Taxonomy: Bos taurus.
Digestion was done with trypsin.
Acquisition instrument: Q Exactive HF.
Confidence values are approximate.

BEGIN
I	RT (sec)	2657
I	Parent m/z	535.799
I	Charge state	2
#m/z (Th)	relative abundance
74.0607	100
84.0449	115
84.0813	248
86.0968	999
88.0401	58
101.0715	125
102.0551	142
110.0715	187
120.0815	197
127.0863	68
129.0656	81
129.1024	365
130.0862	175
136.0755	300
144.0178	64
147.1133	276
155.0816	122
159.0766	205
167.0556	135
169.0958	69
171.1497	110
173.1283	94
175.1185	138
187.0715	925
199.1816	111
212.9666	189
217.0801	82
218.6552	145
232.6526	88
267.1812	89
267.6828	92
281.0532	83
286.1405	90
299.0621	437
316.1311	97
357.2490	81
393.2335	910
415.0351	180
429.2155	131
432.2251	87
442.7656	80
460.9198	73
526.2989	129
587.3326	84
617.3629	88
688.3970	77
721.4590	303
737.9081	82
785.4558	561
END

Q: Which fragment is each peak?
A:
84.0449	immonium E-H2O
84.0813	immonium K-NH3
86.0968	immonium L/I
102.0551	immonium E
129.1024	y(1)-H2O
130.0862	y(1)-NH3
147.1133	y(1)
159.0766	a(2)
169.0958	PA internal
187.0715	b(2)
286.1405	b(3)
316.1311	PAM(+15.99) internal
357.2490	y(3)
393.2335	y(7)++
429.2155	PAM(+15.99)L internal
442.7656	y(8)++
617.3629	y(5)
688.3970	y(6)
721.4590	y(7)-CH4SO
785.4558	y(7)

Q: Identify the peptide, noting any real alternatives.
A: GEVPAM(+15.99)LPLK
ID confidence: almost certain
Other candidates: nothing close

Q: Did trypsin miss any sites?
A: None present.

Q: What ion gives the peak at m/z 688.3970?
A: The m/z 688.3970 peak is y(6), meaning the last 6 residues (AMLPLK), charge 1+.

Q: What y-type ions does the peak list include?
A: y1, y3, y5, y6, y7 and y8.